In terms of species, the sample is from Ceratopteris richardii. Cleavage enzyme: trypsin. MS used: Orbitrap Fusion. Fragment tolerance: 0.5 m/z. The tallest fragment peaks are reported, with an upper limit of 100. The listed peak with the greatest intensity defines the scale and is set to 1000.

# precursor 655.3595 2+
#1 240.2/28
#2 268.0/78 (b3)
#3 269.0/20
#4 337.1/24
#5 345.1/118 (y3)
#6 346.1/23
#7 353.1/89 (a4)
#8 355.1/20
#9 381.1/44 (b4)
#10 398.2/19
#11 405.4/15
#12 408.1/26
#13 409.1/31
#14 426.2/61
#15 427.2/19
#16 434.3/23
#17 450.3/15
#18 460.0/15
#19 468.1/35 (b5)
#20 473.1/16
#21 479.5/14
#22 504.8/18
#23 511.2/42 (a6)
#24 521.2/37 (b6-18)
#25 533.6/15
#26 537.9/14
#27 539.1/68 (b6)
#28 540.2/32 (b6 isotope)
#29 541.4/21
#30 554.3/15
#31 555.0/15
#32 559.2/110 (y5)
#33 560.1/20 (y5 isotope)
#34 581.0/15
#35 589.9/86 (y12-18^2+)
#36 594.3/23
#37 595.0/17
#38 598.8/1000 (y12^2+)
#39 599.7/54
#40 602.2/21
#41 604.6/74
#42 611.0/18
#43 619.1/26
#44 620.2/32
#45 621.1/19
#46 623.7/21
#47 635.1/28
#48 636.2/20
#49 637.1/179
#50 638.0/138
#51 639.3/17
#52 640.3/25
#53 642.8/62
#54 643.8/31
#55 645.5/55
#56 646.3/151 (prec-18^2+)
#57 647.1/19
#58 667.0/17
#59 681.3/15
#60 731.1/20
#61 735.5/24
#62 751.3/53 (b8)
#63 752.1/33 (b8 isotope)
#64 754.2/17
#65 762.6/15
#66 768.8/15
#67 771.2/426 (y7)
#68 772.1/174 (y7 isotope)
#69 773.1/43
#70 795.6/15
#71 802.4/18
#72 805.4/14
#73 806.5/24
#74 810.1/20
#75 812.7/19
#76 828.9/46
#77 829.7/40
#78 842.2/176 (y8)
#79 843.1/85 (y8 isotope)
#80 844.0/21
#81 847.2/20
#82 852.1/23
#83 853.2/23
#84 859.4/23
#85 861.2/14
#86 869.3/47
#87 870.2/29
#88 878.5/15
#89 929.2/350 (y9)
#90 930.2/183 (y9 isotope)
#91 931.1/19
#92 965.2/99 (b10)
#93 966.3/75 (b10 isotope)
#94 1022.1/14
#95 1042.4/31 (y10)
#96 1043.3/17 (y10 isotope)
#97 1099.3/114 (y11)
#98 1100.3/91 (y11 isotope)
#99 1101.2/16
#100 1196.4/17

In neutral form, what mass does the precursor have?
Take the m/z, subtract 1.00728, multiply what remains by 2, and you get 1308.704 Da.

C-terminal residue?
Arginine [R].

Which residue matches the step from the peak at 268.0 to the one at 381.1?
Delta = 113.1; match: leucine or isoleucine (L/I) (residue mass 113.1).

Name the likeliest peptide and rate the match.
* IPGLSAPDVDGLR - 0.99